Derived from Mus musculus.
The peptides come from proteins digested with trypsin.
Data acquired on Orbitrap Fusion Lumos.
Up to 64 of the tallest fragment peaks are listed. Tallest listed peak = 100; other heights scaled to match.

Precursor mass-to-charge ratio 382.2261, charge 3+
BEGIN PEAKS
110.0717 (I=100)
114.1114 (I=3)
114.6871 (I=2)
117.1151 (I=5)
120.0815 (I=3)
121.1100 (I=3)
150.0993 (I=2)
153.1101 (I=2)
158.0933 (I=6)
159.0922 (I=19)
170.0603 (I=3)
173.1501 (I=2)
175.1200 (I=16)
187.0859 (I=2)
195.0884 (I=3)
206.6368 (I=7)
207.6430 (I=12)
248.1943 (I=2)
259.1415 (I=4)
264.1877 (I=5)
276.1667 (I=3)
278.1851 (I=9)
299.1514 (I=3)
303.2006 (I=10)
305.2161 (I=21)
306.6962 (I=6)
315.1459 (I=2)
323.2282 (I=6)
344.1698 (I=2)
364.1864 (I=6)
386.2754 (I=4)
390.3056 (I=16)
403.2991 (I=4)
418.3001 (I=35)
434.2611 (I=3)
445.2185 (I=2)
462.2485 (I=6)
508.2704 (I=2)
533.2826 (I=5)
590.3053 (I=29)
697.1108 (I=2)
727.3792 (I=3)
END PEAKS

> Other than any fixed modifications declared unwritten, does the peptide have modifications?
Yes, a TMTpro tag on the N-terminus.

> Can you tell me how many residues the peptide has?
Residue count: 7.

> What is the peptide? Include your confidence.
(+304.21)-LHGAWTR
ID confidence: 0.99

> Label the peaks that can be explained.
110.0717: imm H, 158.0933: y(1)-NH3, 159.0922: imm W, 175.1200: y(1), 195.0884: int HG, 259.1415: y(2)-NH3, 276.1667: y(2), 278.1851: b(2)²⁺, 305.2161: cleaved tag, 306.6962: b(3)²⁺, 315.1459: int GAW, 364.1864: y(6)²⁺, 390.3056: a(1), 418.3001: b(1), 445.2185: y(3)-NH3, 462.2485: y(3), 533.2826: y(4), 590.3053: y(5)

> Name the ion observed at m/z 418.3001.
m/z 418.3001 = b(1); the first residue (L), charge 1+.